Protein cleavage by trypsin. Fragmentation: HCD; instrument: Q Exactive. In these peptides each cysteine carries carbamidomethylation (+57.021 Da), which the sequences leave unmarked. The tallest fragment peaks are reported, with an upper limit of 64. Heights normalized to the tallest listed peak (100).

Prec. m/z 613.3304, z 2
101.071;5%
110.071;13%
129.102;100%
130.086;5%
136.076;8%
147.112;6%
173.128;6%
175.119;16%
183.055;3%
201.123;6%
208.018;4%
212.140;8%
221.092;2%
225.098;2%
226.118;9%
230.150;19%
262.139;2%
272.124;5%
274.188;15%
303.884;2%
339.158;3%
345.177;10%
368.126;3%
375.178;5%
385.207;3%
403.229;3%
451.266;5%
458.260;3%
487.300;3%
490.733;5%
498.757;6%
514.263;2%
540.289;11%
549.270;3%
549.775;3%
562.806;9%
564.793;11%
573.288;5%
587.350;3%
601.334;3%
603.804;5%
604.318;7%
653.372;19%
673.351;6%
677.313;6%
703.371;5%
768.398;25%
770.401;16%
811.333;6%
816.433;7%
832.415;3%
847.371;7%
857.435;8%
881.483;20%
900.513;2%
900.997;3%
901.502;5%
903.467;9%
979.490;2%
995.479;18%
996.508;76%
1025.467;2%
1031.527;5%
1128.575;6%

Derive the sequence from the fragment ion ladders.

A precursor at m/z 613.3304 with charge 2+ means a neutral mass of 1224.646 Da.

From the C-terminus, the y series, with water plus one proton (19.018) as its origin:
y1 175.119: +156.101 = R
y2 274.188: +99.069 = V
y3 403.229: +129.041 = E
y4 540.289: +137.060 = H
y5 653.372: +113.083 = L/I
y6 768.398: +115.026 = D
y7 881.483: +113.085 = L/I
y8 996.508: +115.025 = D
From the last y ion to the whole peptide (MH+): 229.15 = a gap, perhaps K + T

Series: b; read from: N-terminus; start: a proton (1.007):
b2 230.150: +229.143 = a gap, perhaps K + T
b3 345.177: +115.027 = D
b4 458.260: +113.083 = L/I
b5 573.288: +115.028 = D

From these steps alone: <229.143>DLDLHEVR. Each L may be isoleucine.

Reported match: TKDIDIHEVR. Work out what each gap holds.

Gap 229.143 -> TK (229.143)
Calculated mass 1224.646 Da; observed 1224.646 Da.

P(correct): 99%
Marked peaks:
110.071	imm. H
175.119	y1
212.140	b2-H2O
230.150	b2
274.188	y2
345.177	b3
403.229	y3
458.260	b4
498.757	y8++
540.289	y4
562.806	y9++
573.288	b5
653.372	y5
768.398	y6
881.483	y7
979.490	y8-NH3
996.508	y8